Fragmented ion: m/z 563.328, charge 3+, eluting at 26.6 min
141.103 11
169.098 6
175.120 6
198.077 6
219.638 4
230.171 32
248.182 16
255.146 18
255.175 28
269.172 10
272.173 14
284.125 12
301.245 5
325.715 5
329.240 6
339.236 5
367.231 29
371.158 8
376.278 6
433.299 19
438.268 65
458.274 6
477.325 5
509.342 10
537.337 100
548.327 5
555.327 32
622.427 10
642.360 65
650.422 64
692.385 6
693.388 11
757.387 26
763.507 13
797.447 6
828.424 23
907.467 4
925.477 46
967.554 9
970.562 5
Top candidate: [TMT6plex]-HAVLLPADSPSVPR
Estimated confidence: 0.99
Molecular formula: C73[13C]4H127N20[15N]O21
Calculated monoisotopic mass: 1686.9620 Da
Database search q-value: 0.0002
Protein: Semaphorin-4A (Sema4a, A6J676)
Protein positions: 308-321
Taxon: Rattus norvegicus
Neutral mass: 1686.962 Da
Annotation:
141.103 11 internal-PA-CO
169.098 6 internal-PA
175.120 6 y1
198.077 6 n/a
219.638 4 b2^2+
230.171 32 cleaved tag
248.182 16 n/a
255.146 18 y2-NH3
255.175 28 n/a
269.172 10 b3^2+
272.173 14 y2
284.125 12 internal-PAD
301.245 5 n/a
325.715 5 b4^2+
329.240 6 n/a
339.236 5 a1
367.231 29 b1
371.158 8 internal-PADS
376.278 6 n/a
433.299 19 n/a
438.268 65 b2
458.274 6 y4
477.325 5 n/a
509.342 10 a3
537.337 100 b3
548.327 5 n/a
555.327 32 y5
622.427 10 a4
642.360 65 y6
650.422 64 b4
692.385 6 n/a
693.388 11 n/a
757.387 26 y7
763.507 13 b5
797.447 6 n/a
828.424 23 y8
907.467 4 y9-H2O
925.477 46 y9
967.554 9 n/a
970.562 5 n/a

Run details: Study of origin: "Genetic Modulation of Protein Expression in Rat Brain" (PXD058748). The sample material stems from Rattus norvegicus. Recorded for this sample: material: whole brain. Enzyme: trypsin. Tandem mass spectra were obtained on Orbitrap Fusion by means of HCD fragmentation.